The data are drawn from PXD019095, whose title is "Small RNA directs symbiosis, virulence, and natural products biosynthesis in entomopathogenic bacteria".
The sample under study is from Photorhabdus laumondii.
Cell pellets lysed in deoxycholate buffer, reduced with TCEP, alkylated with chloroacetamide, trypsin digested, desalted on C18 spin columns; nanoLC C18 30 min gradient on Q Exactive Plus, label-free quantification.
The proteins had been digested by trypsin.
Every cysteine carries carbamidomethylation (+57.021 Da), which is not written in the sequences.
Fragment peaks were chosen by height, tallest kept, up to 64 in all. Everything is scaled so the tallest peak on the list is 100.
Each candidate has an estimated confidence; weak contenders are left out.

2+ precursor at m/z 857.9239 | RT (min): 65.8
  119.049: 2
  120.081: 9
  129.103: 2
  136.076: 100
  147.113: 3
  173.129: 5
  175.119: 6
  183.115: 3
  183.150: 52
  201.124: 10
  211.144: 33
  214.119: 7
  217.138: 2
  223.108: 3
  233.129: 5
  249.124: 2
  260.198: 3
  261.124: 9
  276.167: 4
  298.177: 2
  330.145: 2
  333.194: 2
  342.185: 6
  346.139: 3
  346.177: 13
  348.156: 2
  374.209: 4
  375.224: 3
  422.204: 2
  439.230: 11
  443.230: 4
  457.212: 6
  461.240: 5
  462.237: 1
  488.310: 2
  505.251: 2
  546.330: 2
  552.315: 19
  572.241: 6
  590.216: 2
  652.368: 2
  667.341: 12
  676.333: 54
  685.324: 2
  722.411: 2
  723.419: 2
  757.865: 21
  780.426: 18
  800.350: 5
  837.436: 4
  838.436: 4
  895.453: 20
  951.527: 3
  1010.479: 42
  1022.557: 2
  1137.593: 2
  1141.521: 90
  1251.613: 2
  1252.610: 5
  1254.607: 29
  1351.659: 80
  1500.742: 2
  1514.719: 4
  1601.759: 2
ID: LSYPIMDDLDIYTR - 0.99
Molecular formula: C77H119N17O25S | Precursor error: +2.8 ppm | Bond coverage: 13 of 13 | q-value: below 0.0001 | Protein: Outer membrane protein A (ompA, A0A6L9JDQ2) | Organism: Photorhabdus laumondii | Observed mass: 1713.833 Da
Explained peaks: 136.076 immonium Y | 1141.521 y9 | 1351.659 y11 | 676.333 y11^2+ | 183.150 int PI-CO | 1010.479 y8 | 211.144 int PI | 1254.607 y10 | 757.865 y12^2+ | 895.453 y7 | 552.315 y4 | 780.426 y6 | 346.177 b3-H2O | 667.341 y5 | 439.230 y3 | 201.124 b2 | 261.124 int YP | 457.212 int PIMD | 342.185 int PIM | 175.119 y1 | 572.241 int PIMDD | 461.240 b4 | 233.129 int YP-CO | 173.129 a2 | 443.230 b4-H2O | 374.209 int YPI | 1514.719 y12 | 276.167 y2 | 183.115 b2-H2O | 348.156 int SYP | 1601.759 y13 | 685.324 int PIMDDL | 422.204 y3-NH3 | 330.145 int SYP-H2O | 505.251 int YPIM | 462.237 b4 iso1